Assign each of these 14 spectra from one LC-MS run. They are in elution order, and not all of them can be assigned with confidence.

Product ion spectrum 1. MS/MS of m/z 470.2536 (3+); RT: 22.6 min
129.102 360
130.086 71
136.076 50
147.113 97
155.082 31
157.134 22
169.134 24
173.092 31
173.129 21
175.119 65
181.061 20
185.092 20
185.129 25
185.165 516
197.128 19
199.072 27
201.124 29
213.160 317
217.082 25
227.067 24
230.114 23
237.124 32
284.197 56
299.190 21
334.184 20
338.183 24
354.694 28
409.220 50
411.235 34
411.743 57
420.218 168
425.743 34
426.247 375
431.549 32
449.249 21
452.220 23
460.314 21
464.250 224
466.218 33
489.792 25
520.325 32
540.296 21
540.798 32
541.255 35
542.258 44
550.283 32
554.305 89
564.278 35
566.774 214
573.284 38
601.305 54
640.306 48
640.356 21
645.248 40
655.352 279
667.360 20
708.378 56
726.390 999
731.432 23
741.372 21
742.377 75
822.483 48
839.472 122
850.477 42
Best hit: EDS[Formyl]VKPGAHLTVK, very weak, 25%; EDSVK[Formyl]PGAHLTVK, very weak, 10%
Precursor neutral mass: 1407.739 Da
Peak identities, taking the likeliest candidate: y1-H2O = 129.102; y1-NH3 = 130.086; y1 = 147.113; a2 = 217.082; b2-H2O = 227.067; y5++ = 299.190; y8++ = 411.743; y4 = 460.314; precursor-H2O+++ = 464.250; b9-H2O++ = 466.218; b11-H2O++ = 573.284; y12++ = 640.356; y8 = 822.483

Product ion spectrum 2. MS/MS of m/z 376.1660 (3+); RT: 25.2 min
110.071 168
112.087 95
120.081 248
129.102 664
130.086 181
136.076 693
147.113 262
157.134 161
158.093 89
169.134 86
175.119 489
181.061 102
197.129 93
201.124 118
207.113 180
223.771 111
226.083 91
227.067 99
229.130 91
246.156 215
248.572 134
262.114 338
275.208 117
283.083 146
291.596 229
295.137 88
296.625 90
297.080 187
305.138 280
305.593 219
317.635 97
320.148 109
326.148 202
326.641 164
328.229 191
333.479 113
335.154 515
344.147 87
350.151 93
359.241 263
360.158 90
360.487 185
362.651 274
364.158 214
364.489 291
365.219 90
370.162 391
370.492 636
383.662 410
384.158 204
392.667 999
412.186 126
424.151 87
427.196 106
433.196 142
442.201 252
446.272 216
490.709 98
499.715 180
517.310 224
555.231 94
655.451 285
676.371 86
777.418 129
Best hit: QDVDNASLAR with a calcium ion in place of two protons (+37.947 Da); the site is not settled, strong, 90%
Precursor neutral mass: 1125.476 Da
Peak identities: imm(R-NH3) = 112.087; y1-NH3 = 158.093; y1 = 175.119; b2-H2O = 226.083; b2-NH3 = 227.067; y2-NH3 = 229.130; y2 = 246.156; y7+++ = 262.114; y8+++ = 295.137; y9+++ = 333.479; y3 = 359.241; precursor-H2O+++ = 370.162; precursor-NH3+++ = 370.492; y7-H2O++ = 383.662; y7-NH3++ = 384.158; y7++ = 392.667; y8-H2O++ = 433.196; y8++ = 442.201; y4 = 446.272; y9-H2O++ = 490.709; y9++ = 499.715; y5 = 517.310

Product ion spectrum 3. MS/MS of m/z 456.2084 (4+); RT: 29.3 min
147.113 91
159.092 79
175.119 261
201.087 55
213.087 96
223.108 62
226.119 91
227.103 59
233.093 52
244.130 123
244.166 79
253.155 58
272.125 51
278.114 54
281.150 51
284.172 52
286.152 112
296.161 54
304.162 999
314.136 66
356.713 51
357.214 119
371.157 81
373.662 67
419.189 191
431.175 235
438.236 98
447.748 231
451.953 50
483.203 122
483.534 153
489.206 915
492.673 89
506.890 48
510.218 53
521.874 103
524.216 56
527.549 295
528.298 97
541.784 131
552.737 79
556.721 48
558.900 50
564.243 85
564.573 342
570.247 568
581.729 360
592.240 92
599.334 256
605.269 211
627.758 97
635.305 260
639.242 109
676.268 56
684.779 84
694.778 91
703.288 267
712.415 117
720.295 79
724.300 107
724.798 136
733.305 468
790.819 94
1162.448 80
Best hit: IKDPNAAKPEDWDER, carrying a calcium ion in place of two protons (+37.947 Da) at an undetermined site, strong, 90%
Precursor neutral mass: 1820.804 Da
Peak identities: imm(W) = 159.092; y1 = 175.119; internal-DP = 213.087; internal-KD = 244.130; y2-H2O = 286.152; y2 = 304.162; b3 = 357.214; y3 = 419.189; precursor-NH3++++ = 451.953; y12+++ = 489.206; y7++ = 492.673; b13+++ = 506.890; y13+++ = 527.549; y8++ = 556.721; y14+++ = 570.247; y9++ = 592.240; y4 = 605.269; y10++ = 627.758; y11-NH3++ = 676.268; y11++ = 684.779; y5 = 720.295; y12-H2O++ = 724.300; y12-NH3++ = 724.798; y12++ = 733.305; y13++ = 790.819

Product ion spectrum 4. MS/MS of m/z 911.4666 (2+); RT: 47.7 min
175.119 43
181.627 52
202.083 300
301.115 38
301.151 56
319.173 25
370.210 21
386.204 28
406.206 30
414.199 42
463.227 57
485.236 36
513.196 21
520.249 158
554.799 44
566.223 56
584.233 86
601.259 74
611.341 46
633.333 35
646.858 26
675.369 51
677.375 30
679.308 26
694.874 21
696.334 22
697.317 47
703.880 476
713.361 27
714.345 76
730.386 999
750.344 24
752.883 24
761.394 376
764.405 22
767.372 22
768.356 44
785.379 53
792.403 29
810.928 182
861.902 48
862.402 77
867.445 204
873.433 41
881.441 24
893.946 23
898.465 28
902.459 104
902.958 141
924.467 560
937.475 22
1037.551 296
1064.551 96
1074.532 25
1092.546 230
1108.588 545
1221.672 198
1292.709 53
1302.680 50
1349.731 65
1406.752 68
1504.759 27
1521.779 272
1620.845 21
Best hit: SNVN[Deamidated]GGAIALGHPLGGSGSR, very strong, 99%
Precursor neutral mass: 1820.919 Da
Order not fixed by the main ion series: S1-N2, G18-S19
Peak identities: y1 = 175.119; b2 = 202.083; internal-N[Deamidated]GGA = 301.115; b3 = 301.151; y3 = 319.173; y4 = 406.206; y5 = 463.227; b6-NH3 = 513.196; y6 = 520.249; y12++ = 554.799; b7-NH3 = 584.233; b7 = 601.259; y13++ = 611.341; y7 = 633.333; y14++ = 646.858; y15++ = 675.369; y16-H2O++ = 694.874; b8-H2O = 696.334; b8-NH3 = 697.317; y16++ = 703.880; y8-NH3 = 713.361; b8 = 714.345; y8 = 730.386; y17-NH3++ = 752.883; y17++ = 761.394; b9-H2O = 767.372; b9-NH3 = 768.356; b9 = 785.379; y18++ = 810.928; y9 = 867.445; b10-NH3 = 881.441; b10 = 898.465; precursor-H2O++ = 902.459; precursor-NH3++ = 902.958; y10 = 924.467; b11-H2O = 937.475; y11 = 1037.551; a12 = 1064.551; b12-H2O = 1074.532; b12 = 1092.546; y12 = 1108.588; y13 = 1221.672; y14 = 1292.709; b14 = 1302.680; y15 = 1349.731; y16 = 1406.752; y17-NH3 = 1504.759; y17 = 1521.779; y18 = 1620.845

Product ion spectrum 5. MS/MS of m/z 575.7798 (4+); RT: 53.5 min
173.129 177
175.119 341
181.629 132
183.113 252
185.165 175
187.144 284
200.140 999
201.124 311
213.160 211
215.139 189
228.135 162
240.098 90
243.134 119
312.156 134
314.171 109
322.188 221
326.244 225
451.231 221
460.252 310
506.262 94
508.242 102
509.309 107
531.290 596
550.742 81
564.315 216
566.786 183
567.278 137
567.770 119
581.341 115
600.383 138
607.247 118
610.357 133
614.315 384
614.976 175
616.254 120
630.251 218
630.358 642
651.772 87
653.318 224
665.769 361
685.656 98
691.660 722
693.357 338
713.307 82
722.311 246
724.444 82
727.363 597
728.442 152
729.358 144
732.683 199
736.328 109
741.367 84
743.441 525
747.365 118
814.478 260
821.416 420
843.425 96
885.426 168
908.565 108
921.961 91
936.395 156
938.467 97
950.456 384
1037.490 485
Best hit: NIDDGTSDRPYS[Formyl]HALVAGIDR, very weak, 35%; NIDDGTS[Formyl]DRPYSHALVAGIDR, very weak, 35%; NIDDGT[Formyl]SDRPYSHALVAGIDR, very weak, 10%
Precursor neutral mass: 2299.090 Da
Peak identities, taking the likeliest candidate: y1 = 175.119; a2 = 200.140; b2 = 228.135; internal-HAL = 322.188; y4 = 460.252; y5 = 531.290; y17+++ = 614.976; b6 = 616.254; y6 = 630.358; y18+++ = 653.318; y19+++ = 691.660; y20+++ = 729.358; y7 = 743.441; y8 = 814.478; y17++ = 921.961

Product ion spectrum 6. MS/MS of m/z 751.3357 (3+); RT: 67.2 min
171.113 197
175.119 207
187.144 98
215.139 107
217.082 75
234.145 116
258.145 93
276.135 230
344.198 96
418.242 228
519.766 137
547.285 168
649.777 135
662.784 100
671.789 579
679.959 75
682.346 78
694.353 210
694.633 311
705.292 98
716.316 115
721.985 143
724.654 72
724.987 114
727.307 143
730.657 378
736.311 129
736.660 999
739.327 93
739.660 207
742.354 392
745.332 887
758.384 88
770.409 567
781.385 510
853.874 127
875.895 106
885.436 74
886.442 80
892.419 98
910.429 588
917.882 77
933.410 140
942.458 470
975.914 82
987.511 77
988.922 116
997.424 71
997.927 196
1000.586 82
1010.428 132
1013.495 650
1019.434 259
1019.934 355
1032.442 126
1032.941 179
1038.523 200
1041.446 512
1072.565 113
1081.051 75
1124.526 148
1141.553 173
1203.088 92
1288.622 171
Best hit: GLSEDTTEETLKESFEGSVR, carrying a calcium ion in place of two protons (+37.947 Da) at an undetermined site, strong, 90%
Precursor neutral mass: 2250.985 Da
Peak identities: b2 = 171.113; y1 = 175.119; internal-TL-CO = 187.144; internal-TL = 215.139; internal-SE = 217.082; b3 = 258.145; y3-NH3 = 344.198; y4 = 418.242; y9++ = 519.766; y5 = 547.285; b12-H2O++ = 662.784; b12++ = 671.789; y12-H2O++ = 682.346; y6 = 694.353; y18+++ = 694.633; b13-H2O++ = 727.307; b13++ = 736.311; precursor-H2O+++ = 745.332; y7 = 781.385; y15++ = 875.895; y8-H2O = 892.419; y8 = 910.429; b16++ = 917.882; y16++ = 933.410; y17-H2O++ = 988.922; y17++ = 997.927; y18-H2O++ = 1032.442; y18-NH3++ = 1032.941; y9 = 1038.523; y18++ = 1041.446

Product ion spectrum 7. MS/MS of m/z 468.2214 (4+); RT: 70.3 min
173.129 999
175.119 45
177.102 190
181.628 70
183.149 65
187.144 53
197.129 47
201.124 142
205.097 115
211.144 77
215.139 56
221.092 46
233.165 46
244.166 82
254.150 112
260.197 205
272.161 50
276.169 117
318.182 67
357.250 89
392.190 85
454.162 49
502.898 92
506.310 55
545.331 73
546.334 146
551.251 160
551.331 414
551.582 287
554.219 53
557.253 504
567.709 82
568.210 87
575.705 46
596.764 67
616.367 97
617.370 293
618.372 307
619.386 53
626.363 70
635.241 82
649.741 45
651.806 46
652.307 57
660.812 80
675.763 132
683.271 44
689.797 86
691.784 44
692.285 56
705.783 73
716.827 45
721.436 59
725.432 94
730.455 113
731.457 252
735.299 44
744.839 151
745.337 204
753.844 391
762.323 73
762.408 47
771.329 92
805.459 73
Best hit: SIYGEKFEDENFILK, carrying a calcium ion in place of two protons (+37.947 Da) at an undetermined site, strong, 90%
Precursor neutral mass: 1868.856 Da
Peak identities: a2 = 173.129; y3++ = 187.144; b2 = 201.124; internal-YG = 221.092; y2 = 260.197; internal-KF = 276.169; y6-H2O++ = 392.190; y12+++ = 502.898; y13+++ = 557.253; y9++ = 596.764; y5-NH3 = 617.370; y10-H2O++ = 651.806; y10-H2O++ 13C = 652.307; y10++ = 660.812; b11++ = 675.763; y11-NH3++ = 716.827; y12-H2O++ = 744.839; y12-NH3++ = 745.337; y12++ = 753.844

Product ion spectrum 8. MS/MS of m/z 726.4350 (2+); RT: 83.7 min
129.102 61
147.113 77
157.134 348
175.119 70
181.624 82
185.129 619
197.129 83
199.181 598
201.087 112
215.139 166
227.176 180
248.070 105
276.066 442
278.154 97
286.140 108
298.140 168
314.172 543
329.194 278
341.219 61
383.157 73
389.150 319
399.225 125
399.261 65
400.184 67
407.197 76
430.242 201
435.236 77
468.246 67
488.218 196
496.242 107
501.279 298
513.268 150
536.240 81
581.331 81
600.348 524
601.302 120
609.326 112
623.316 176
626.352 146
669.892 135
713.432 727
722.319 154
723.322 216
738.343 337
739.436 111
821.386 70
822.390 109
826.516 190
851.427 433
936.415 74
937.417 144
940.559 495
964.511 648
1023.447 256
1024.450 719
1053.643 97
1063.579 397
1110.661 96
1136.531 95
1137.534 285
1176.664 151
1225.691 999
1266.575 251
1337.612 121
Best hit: LIN[Deamidated]GINIIVATPGR, very strong, 98%
Precursor neutral mass: 1450.855 Da
Order not fixed by the main ion series: P12-G13
Peak identities: y1 = 175.119; a2 = 199.181; b2 = 227.176; internal-IN[Deamidated]G = 286.140; y3 = 329.194; internal-INI = 341.219; b4 = 399.225; internal-N[Deamidated]GIN = 400.184; y4 = 430.242; y5 = 501.279; y6 = 600.348; b6-NH3 = 609.326; b6 = 626.352; y13++ = 669.892; y7 = 713.432; b7 = 739.436; y8 = 826.516; y9 = 940.559; y10 = 1053.643; y11 = 1110.661; y12 = 1225.691

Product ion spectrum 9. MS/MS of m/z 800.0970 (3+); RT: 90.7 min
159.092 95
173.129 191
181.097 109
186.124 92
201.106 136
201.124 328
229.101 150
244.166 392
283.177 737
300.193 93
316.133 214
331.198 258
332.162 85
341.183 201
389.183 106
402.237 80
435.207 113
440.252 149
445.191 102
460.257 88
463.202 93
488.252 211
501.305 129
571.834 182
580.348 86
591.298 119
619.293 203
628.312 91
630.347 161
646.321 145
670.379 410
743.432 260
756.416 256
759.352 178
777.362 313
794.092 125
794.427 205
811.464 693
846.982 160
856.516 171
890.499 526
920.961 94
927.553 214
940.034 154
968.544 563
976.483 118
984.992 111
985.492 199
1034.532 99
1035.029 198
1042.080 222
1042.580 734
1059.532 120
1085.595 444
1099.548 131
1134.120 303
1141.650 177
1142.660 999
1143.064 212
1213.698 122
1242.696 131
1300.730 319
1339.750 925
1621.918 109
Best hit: MPSFGVSAPGKPTVDALLEVASPK, moderate, 75%
Precursor neutral mass: 2397.269 Da
Peak identities: internal-TV-CO = 173.129; internal-GK = 186.124; a2 = 201.106; internal-TV = 201.124; b2 = 229.101; y2 = 244.166; internal-PGK = 283.177; b3 = 316.133; y3 = 331.198; internal-PSF = 332.162; internal-PSFG = 389.183; y4 = 402.237; a4 = 435.207; b4-H2O = 445.191; b4 = 463.202; internal-PSFGV = 488.252; y5 = 501.305; internal-PGKPTV = 580.348; a6 = 591.298; b6 = 619.293; y6 = 630.347; y13++ = 670.379; y7 = 743.432; y23+++ = 756.416; b8-H2O = 759.352; b8 = 777.362; precursor-H2O+++ = 794.092; precursor-NH3+++ = 794.427; y16++ = 811.464; y17++ = 846.982; y8 = 856.516; y18++ = 890.499; y9 = 927.553; y19++ = 940.034; y20++ = 968.544; y21++ = 1042.080; y10 = 1042.580; b11 = 1059.532; y22++ = 1085.595; y23++ = 1134.120; y11 = 1141.650; y12 = 1242.696; y13 = 1339.750; y16 = 1621.918

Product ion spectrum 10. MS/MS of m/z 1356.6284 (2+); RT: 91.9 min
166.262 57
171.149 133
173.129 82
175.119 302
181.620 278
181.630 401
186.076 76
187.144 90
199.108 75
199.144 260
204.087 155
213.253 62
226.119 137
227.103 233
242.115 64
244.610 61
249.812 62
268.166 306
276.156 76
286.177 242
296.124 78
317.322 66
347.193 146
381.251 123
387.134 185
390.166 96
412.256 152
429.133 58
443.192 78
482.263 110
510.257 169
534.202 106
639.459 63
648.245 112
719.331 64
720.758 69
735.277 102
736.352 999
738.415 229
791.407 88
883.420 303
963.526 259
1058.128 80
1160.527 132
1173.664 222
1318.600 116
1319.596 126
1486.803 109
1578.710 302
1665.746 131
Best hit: VVSLPEC[Carbamidomethyl]FNSPYGTNYFPEYAEK selected as M+1, very strong, 99%
Precursor neutral mass: 2711.242 Da (M+1 peak)
Order not fixed by the main ion series: L4-S10, P11-Y12, G13-T14, P18-E19, E22-K23
Peak identities: a2 = 171.149; internal-PE-CO = 199.108; b2 = 199.144; internal-PE = 227.103; b3-H2O = 268.166; y2 = 276.156; b3 = 286.177; y3 = 347.193; b4-H2O = 381.251; internal-PEC[Carbamidomethyl] = 387.134; internal-PEY = 390.166; y4 = 510.257; internal-PEC[Carbamidomethyl]F = 534.202; internal-PEC[Carbamidomethyl]FN = 648.245; y6-NH3 = 719.331; internal-PEC[Carbamidomethyl]FNS = 735.277; y6 = 736.352; y7 = 883.420; y9 = 1160.527; y11 = 1318.600; y11 13C = 1319.596; y13 = 1578.710; b15 = 1665.746

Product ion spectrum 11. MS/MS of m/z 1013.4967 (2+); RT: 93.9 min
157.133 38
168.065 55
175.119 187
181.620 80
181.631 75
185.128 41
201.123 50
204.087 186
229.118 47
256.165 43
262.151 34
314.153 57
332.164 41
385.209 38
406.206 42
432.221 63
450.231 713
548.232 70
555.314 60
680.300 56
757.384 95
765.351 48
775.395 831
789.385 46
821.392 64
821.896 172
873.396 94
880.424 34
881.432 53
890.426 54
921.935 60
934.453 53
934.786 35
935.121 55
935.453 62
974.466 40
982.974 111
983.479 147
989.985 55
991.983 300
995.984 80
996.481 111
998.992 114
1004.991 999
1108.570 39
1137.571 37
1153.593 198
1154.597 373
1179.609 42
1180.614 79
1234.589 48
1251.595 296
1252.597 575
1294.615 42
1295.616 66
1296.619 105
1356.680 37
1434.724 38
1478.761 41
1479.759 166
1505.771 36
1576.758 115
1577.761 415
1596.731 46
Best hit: no confident match
Precursor neutral mass: 2024.979 Da

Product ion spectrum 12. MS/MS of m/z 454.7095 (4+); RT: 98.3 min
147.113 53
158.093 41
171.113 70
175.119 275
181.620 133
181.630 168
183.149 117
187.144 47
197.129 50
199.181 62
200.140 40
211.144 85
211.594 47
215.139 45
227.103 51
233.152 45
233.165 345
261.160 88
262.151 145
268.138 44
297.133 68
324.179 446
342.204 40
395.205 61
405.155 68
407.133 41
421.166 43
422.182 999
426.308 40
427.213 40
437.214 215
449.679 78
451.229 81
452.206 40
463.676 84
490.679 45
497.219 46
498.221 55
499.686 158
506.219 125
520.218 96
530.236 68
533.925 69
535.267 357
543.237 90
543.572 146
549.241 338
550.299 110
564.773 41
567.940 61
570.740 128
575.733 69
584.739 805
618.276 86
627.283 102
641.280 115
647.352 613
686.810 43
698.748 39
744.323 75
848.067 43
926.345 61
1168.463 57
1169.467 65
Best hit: GLGTDEDSLIEIIC[Carbamidomethyl]SR with a calcium ion in place of two protons (+37.947 Da); the site is not settled, strong, 90%
Precursor neutral mass: 1814.809 Da
Peak identities: y1-NH3 = 158.093; b2 = 171.113; y1 = 175.119; a3 = 200.140; y3++ = 211.594; y2 = 262.151; y4++ = 268.138; y3-NH3 = 405.155; y3 = 422.182; y4 = 535.267; y11++ = 686.810; y12++ = 744.323; b9 = 926.345; b11 = 1168.463; b11 13C = 1169.467

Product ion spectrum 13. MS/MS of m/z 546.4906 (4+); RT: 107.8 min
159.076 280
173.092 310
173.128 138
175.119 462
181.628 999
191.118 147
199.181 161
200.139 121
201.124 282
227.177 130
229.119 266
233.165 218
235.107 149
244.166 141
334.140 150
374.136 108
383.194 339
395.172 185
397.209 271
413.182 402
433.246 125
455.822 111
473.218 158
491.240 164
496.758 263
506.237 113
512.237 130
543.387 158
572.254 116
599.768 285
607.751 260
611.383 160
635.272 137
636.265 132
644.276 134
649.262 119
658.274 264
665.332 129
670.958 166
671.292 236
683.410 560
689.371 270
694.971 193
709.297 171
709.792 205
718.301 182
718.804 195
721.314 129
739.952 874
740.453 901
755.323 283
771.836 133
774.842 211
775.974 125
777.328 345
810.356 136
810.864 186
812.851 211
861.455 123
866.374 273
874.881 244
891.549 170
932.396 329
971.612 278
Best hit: TAFDEAIAELDTLNEDSYK + a calcium ion in place of two protons (+37.947 Da) (site open), strong, 90%
Precursor neutral mass: 2181.933 Da
Peak identities: b2 = 173.092; y3 = 397.209; y4 = 512.237; b6 = 635.272; y12-H2O++ = 709.297; y12-NH3++ = 709.792; y12++ = 718.301; y12++ 13C = 718.804; y6 = 755.323; y13++ = 774.842; y14++ = 810.356; y14++ 13C = 810.864; y15-NH3++ = 866.374; y15++ = 874.881; y16++ = 932.396

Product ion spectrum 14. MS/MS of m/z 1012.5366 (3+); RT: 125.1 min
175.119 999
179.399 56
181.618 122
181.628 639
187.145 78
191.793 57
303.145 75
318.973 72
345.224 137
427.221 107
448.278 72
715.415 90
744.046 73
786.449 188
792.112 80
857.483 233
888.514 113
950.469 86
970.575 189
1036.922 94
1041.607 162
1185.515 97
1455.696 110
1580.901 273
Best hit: TQNVEYM[Oxidation]FGVVGIPVTEIALAAQELGIR selected as M+1, moderate, 75%; TQN[Deamidated]VEYM[Oxidation]FGVVGIPVTEIALAAQELGIR, very weak, 10%
Precursor neutral mass: 3034.588 Da (M+1 peak)
Peak identities, taking the likeliest candidate: y1 = 175.119; y3 = 345.224; internal-PVTE = 427.221; y6 = 715.415; y7 = 786.449; y8 = 857.483; y9 = 970.575; y10 = 1041.607; b10 = 1185.515; y15 = 1580.901

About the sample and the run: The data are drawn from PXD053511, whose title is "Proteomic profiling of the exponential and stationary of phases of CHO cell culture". The sample was obtained from Cricetulus griseus. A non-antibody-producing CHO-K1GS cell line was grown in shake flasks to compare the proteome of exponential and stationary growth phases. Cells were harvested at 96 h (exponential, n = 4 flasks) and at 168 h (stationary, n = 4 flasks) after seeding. Cells treated briefly with cycloheximide, pelleted, RIPA lysis with sonication, semi-automated SP3 tryptic digestion; nano-LC C18 (50 cm PepMap) 140 min gradient, Orbitrap Eclipse positive-mode DDA with HCD, Orbitrap MS2. Digestion protease: trypsin. Instrument = Orbitrap Eclipse; fragmentation = HCD.